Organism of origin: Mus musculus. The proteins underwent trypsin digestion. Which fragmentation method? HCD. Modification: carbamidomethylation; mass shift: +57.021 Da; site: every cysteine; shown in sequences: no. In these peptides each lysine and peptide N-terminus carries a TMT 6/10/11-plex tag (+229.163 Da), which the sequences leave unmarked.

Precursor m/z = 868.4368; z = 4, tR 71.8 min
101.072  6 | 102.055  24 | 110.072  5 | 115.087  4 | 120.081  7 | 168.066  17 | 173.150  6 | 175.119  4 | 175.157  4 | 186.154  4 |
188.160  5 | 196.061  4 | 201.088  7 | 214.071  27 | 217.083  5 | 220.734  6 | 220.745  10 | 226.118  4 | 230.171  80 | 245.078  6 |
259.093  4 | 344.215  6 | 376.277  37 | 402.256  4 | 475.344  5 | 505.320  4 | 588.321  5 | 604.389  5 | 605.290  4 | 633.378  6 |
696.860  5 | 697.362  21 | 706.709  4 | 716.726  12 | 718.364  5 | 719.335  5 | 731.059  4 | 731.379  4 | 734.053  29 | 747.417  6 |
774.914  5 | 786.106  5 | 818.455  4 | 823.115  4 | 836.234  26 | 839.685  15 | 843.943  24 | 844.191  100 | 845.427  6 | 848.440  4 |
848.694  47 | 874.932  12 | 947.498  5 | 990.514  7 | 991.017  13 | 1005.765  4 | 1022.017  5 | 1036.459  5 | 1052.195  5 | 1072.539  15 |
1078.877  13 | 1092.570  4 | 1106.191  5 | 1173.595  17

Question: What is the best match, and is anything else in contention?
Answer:
1. NTCNSTEKPEELVRT[Phospho]PEEANAGEK (very high)

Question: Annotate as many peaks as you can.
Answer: 376.28 = y1, 505.32 = y2, 633.38 = y4, 747.42 = y5, 818.46 = y6, 947.50 = y7, 1173.60 = y9, 344.22 = b1, 605.29 = b3, 719.34 = b4, 1036.46 = b7, 697.36 = b8^2, 874.93 = b11^2, 990.51 = y16-H3PO4^2, 843.94 = p-H3PO4^4, 102.06 = immonium E, 230.17 = tag ion, 991.02 = y16-H3PO4^2 M+1

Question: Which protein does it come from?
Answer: CapZ-interacting protein (Rcsd1, Q3UZA1), residues 242 to 265.

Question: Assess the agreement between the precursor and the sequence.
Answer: Using the theoretical m/z of 868.4324, one obtains an error of +5.1 ppm.

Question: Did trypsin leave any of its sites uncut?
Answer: Yes, 1: after R14.